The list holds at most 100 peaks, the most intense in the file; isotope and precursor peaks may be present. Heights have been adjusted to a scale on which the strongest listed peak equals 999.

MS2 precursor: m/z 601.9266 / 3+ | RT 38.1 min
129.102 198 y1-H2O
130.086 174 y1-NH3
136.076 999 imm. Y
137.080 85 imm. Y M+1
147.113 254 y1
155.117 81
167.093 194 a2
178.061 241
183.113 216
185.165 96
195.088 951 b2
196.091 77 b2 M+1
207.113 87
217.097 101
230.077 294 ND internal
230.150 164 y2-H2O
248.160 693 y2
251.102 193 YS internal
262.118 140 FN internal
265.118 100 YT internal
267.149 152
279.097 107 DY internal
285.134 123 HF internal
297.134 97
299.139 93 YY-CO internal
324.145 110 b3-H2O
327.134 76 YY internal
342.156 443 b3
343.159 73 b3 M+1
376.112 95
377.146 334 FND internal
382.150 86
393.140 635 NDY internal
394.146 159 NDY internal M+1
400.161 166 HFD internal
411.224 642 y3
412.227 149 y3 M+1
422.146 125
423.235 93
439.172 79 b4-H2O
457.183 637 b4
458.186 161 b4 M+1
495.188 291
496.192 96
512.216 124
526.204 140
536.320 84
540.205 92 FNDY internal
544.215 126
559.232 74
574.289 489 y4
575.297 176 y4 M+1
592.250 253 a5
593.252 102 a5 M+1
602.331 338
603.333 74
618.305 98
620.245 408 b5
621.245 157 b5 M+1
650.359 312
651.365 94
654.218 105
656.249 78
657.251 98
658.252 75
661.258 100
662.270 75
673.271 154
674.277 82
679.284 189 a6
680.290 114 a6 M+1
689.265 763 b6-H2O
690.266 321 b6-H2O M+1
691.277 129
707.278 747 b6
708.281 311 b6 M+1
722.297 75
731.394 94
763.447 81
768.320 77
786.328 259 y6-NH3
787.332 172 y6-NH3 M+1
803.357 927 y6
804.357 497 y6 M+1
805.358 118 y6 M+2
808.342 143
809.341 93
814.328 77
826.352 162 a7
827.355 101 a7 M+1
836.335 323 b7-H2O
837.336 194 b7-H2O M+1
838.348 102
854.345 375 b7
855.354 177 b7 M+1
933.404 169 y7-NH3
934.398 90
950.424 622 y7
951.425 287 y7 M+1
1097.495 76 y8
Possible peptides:
1) GHFDYSFFNDYYTK, probability 99%
Precursor error: +0.2 ppm; Matched intensity: 77%; Bond coverage: 11 of 13; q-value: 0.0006; From protein: Larval serum protein 1 alpha chain (Lsp1alpha, P11995); Termini: one end was not made by the enzyme; Order not fixed by the main ion series: G1-H2, N9-D10

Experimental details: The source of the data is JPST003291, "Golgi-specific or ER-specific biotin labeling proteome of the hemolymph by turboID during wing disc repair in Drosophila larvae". The specimen is from Drosophila melanogaster. The sample: material: larval hemolymph; genotype: fat body Mgat2-V5-TurboID (Golgi-targeted); treatment: wing disc ablation. The protease used was trypsin. Precursors were fragmented using HCD; instrument: Q Exactive.